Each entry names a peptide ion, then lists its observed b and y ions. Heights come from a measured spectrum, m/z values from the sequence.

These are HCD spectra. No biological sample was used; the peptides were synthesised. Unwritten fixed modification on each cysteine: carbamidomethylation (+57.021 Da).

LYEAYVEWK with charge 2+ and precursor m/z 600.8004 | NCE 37
147.113	22	y(1)+
277.155	41	b(2)+
333.192	100	y(2)+
406.197	8	b(3)+
462.235	32	y(3)+
561.303	27	y(4)+
724.366	19	y(5)+
795.404	27	y(6)+
924.446	30	y(7)+
1087.510	11	y(8)+

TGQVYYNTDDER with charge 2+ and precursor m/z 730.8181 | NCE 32
159.076	14	b(2)+
175.119	10	y(1)+
287.135	82	b(3)+
304.162	41	y(2)+
386.203	17	b(4)+
419.188	13	y(3)+
534.215	5	y(4)+
549.267	4	b(5)+
635.263	12	y(5)+
749.306	33	y(6)+
912.369	65	y(7)+
1075.433	100	y(8)+
1157.475	2	b(10)+
1174.501	37	y(9)+

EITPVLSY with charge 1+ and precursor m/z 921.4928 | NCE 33
182.081	13	y(1)+
243.134	28	b(2)+
269.113	27	y(2)+
344.182	32	b(3)+
382.197	39	y(3)+
441.234	7	b(4)+
540.303	33	b(5)+
578.318	100	y(5)+
653.387	12	b(6)+
679.366	14	y(6)+

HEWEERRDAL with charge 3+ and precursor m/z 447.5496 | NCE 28
132.102	9	y(1)+
203.139	2	y(2)+
267.109	22	b(2)+
315.688	15	y(5)++
380.209	38	y(6)++
444.730	3	y(7)++
453.188	4	b(3)+
474.267	2	y(4)+
537.770	58	y(8)++
569.755	3	b(8)++
582.231	13	b(4)+
602.291	100	y(9)++
630.368	2	y(5)+
711.273	3	b(5)+

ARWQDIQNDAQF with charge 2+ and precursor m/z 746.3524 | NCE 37
166.086	12	y(1)+
228.146	9	b(2)+
294.145	4	y(2)+
385.701	1	b(6)++
414.225	5	b(3)+
542.283	15	b(4)+
564.265	3	b(9)++
657.310	100	b(5)+
770.394	29	b(6)+
898.453	21	b(7)+
1012.496	8	b(8)+
1127.523	55	b(9)+
1198.560	9	b(10)+
1326.619	1	b(11)+

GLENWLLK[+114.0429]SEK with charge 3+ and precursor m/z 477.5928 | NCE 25
147.113	27	y(1)+
171.113	44	b(2)+
300.155	6	b(3)+
303.166	16	y(4)++
359.708	21	y(5)++
363.187	44	y(3)+
416.250	9	y(6)++
509.290	14	y(7)++
566.311	13	y(8)++
600.278	16	b(5)+
605.325	80	y(4)+
630.833	69	y(9)++
713.362	7	b(6)+
718.409	100	y(5)+
831.493	43	y(6)+
1017.573	23	y(7)+

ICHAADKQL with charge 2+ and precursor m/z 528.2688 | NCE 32
132.102	9	y(1)+
260.160	28	y(2)+
274.122	57	b(2)+
388.255	18	y(3)+
391.711	100	y(7)++
398.692	12	b(7)++
411.181	78	b(3)+
462.721	61	b(8)++
471.727	88	y(8)++
482.218	34	b(4)+
553.255	34	b(5)+
574.320	27	y(5)+
645.357	42	y(6)+
668.282	69	b(6)+
782.416	96	y(7)+
796.377	68	b(7)+
924.436	9	b(8)+
942.446	22	y(8)+